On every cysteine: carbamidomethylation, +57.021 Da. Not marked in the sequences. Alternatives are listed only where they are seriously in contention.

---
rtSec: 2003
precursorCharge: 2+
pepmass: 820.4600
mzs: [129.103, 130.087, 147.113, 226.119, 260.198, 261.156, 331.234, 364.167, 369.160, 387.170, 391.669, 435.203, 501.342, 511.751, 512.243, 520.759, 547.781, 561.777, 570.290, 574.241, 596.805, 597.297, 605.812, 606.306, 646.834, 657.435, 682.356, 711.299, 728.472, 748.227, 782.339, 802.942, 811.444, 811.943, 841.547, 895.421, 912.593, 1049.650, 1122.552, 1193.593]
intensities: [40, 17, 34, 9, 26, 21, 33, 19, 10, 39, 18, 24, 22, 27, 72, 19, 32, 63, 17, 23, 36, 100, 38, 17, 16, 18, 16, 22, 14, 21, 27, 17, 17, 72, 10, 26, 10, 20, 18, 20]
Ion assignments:
- y1 +K, 147.113
- y2 +L, 260.198
- y3 +A, 331.234
- y5 +AV, 501.342
- y7 +GV, 657.435
- y8 +A, 728.472
- y9 +I, 841.547
- y10 +A, 912.593
- y11 +H, 1049.650
- b11 2+, 520.759
- b12 2+ +V, 570.290
- b13 2+ +A, 605.812
- y1-H2O, 129.103
- y1-NH3, 130.087
- b6-NH3, 574.241
- b7-NH3, 711.299
- b8-NH3, 782.339
- b8-NH3 2+, 391.669
- b9-NH3, 895.421
- b11-H2O 2+, 511.751
- b11-NH3 2+, 512.243
- b12-NH3, 1122.552
- b12-NH3 2+, 561.777
- b13-NH3, 1193.593
- b13-H2O 2+, 596.805
- b13-NH3 2+, 597.297
- b14-NH3 2+, 646.834
- b15-NH3 2+, 682.356
- precursor-H2O 2+, 811.444
- precursor-NH3 2+, 811.943
Putative peptide: QGGPHNHAIAGVAVALK - 99%
Modified residues: none
Precursor error: +6.1 ppm
Intensity explained: 81%
Backbone bonds with an ion: 11 of 16
Protein: Serine hydroxymethyltransferase, cytosolic (SHMT1, P34896)
Protein's organism: Homo sapiens
Residues whose order the peaks leave open: Q1-N6

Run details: The analysed material came from Homo sapiens. Dissociation method: HCD.